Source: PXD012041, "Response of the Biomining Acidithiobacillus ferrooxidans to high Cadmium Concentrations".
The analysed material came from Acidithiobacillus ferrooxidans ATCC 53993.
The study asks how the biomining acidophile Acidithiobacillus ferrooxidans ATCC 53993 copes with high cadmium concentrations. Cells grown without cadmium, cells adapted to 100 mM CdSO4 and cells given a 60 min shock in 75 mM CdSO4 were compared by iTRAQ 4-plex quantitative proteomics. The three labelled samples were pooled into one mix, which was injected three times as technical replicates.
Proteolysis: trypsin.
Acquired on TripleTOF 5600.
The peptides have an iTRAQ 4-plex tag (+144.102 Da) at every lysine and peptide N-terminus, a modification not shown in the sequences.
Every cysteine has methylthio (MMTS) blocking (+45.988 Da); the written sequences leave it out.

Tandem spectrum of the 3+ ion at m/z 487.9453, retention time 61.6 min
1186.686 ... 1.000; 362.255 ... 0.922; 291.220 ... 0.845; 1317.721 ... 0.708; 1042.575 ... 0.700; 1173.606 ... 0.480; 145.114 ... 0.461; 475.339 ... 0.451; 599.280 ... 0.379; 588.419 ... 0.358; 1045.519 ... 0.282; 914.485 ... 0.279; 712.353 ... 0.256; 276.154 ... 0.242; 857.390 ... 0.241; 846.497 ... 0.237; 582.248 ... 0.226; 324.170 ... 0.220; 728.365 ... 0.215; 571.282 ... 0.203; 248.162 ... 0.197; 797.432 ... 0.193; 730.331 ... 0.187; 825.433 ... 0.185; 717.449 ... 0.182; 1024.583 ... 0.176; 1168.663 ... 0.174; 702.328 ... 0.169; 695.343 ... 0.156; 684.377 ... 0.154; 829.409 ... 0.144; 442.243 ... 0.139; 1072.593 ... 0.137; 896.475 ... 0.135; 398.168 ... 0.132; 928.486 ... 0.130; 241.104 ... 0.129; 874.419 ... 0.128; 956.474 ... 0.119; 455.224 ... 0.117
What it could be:
#1 MPSREELLAK [99%]
Modified residues: only the fixed ones | Precursor mass error: -8.5 ppm | Share of listed intensity explained: 47% | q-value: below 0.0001 | Source protein: Large ribosomal subunit protein uL10 (rplJ, B5ELX0) | Protein positions: 128-137 | Precursor neutral mass: 1460.814 Da | Order not fixed by the main ion series: P2-R4
Labelled peaks: 291.220 (y1); 362.255 (y2); 475.339 (y3); 588.419 (y4); 717.449 (y5); 846.497 (y6); 1186.686 (y9); 276.154 (b1); 874.419 (b6); 1072.593 (y8-NH3); 1168.663 (y9-H2O); 728.365 (b5-NH3); 857.390 (b6-NH3); 599.280 (int(PSREE))